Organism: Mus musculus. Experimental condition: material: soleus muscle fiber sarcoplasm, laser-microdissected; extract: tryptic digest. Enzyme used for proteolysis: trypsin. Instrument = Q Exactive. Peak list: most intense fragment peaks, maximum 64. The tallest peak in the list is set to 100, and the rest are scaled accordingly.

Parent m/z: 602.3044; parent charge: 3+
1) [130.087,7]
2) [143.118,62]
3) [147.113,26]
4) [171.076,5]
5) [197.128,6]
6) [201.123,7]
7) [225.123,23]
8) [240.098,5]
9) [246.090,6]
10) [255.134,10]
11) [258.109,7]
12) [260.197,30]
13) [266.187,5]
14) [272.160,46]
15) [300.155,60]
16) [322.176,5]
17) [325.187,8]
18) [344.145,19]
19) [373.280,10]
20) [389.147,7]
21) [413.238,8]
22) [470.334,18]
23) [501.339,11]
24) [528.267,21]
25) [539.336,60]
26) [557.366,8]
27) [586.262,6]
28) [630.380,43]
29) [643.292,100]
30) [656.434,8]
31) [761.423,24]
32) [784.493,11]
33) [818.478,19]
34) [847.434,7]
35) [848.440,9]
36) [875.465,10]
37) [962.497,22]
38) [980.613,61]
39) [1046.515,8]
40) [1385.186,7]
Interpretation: (cam)-LELDDVTSNMEQIIK (confidence 75%); alternatively something else (confidence 25%)
Observed mass: 1803.891 Da
Marked peaks: y1 +K 147.113, y2 +I 260.197, y3 +I 373.280, y4 +Q 501.339, y5 +E 630.380, y6 +M 761.423, y7 +N 875.465, y8 +S 962.497, b2 +(cam)-LE 300.155, b3 +L 413.238, b4 +D 528.267, b5 +D 643.292, y1-NH3 130.087, y9-NH3 1046.515, a1 143.118, a2 272.160, int(VT) 201.123, int(EQ-H2O) 240.098, int(NM) 246.090, int(EQ) 258.109, int(LDD) 344.145, int(MEQ) 389.147